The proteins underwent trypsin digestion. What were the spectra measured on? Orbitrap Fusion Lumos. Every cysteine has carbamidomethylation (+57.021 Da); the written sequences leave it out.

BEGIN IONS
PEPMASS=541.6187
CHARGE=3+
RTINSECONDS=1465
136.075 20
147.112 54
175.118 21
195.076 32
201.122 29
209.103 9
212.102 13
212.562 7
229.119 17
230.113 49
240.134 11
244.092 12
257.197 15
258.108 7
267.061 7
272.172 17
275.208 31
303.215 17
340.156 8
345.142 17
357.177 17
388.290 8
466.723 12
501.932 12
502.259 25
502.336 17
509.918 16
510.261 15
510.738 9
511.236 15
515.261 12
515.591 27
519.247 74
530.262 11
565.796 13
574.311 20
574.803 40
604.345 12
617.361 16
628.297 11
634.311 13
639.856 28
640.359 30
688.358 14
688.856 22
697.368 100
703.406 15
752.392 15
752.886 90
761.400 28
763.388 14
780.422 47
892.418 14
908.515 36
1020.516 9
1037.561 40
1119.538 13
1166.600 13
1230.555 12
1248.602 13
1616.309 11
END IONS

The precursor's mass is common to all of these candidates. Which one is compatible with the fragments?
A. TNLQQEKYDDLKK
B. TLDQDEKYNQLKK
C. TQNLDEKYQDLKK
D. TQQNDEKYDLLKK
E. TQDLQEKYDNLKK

(E)

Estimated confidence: 0.99
Matched peaks: y1+ = 147.112, y2+ = 275.208, y3+ = 388.290, y4+ = 502.336, y5+ = 617.361, y6+ = 780.422, y7+ = 908.515, y8+ = 1037.561, y10++ = 639.856, y11++ = 697.368, y12++ = 761.400, b2+ = 230.113, b3+ = 345.142, y2-H2O+ = 257.197, y6-NH3+ = 763.388, y9-H2O++ = 574.311, y9-NH3++ = 574.803, y11-H2O++ = 688.358, y11-NH3++ = 688.856, y12-H2O++ = 752.392, y12-NH3++ = 752.886, b2-H2O+ = 212.102, internal DL-CO = 201.122, internal DL = 229.119, internal QD = 244.092, internal QE = 258.108, internal QDL = 357.177, imm(Y) = 136.075, y10++ isotope = 640.359